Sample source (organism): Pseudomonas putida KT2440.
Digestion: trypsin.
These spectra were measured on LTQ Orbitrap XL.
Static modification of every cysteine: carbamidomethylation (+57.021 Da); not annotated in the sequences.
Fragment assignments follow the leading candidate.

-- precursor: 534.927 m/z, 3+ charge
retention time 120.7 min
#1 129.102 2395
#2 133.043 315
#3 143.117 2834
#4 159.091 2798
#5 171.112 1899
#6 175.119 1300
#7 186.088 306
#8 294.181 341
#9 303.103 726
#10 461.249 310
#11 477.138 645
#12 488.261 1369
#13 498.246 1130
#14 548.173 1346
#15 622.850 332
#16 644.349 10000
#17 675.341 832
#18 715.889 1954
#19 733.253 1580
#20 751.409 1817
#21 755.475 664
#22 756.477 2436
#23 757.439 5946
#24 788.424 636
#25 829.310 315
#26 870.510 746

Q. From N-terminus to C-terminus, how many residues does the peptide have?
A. The peptide has 15 residues.

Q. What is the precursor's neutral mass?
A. Evaluating 3 × (m/z − 1.00728) gives 1601.759 Da.

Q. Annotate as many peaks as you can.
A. 129.10 y1-H2O | 133.04 a1 | 143.12 internal LG-CO | 171.11 internal LG | 186.09 internal NA | 294.18 y2 | 477.14 b4 | 488.26 y4 | 548.17 b5 | 644.35 y6 | 733.25 b7 | 757.44 y7 | 829.31 b8-NH3 | 870.51 y8

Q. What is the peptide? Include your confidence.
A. CSDNAGQLLGVGHFK - 99%

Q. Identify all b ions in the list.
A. b4, b5 and b7.